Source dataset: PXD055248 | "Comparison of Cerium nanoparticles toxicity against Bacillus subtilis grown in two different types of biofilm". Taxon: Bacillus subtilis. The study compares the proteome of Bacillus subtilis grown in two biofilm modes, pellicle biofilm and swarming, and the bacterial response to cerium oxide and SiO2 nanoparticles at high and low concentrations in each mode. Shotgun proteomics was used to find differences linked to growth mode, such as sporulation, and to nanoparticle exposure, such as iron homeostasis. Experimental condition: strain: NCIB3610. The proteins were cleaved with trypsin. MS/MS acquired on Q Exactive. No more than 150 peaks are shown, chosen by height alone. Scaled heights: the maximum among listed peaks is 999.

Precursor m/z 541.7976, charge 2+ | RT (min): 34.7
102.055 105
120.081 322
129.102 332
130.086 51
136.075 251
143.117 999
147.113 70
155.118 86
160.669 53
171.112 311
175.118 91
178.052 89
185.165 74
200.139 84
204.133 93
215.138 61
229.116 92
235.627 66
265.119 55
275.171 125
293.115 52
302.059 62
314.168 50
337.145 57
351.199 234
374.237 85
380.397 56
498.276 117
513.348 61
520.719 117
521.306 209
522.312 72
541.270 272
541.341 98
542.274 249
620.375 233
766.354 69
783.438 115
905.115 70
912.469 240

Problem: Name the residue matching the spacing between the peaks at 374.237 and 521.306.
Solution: The residue mass of phenylalanine (F) is 147.068, which matches the gap of 147.069.

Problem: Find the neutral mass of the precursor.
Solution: 1081.581 Da. Working: subtract the proton mass 1.00728 from the m/z, then multiply by 2.

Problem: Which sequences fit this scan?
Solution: {"GIEYVFVQK": "very high"}

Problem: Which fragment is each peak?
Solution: 102.055: E immonium, 120.081: F immonium, 129.102: y1-H2O+, 130.086: y1-NH3+, 136.075: Y immonium, 143.117: a2+, 147.113: y1+, 171.112: b2+, 265.119: int EY-CO, 275.171: y2+, 293.115: int EY, 374.237: y3+, 521.306: y4+, 522.312: y4+ M+1, 620.375: y5+, 783.438: y6+

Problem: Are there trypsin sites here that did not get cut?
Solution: None.

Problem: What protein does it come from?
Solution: Glycine--tRNA ligase beta subunit (glyS, P54381), residues 112 to 120.

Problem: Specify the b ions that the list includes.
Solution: b2.

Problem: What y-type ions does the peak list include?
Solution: y1, y2, y3, y4, y5 and y6.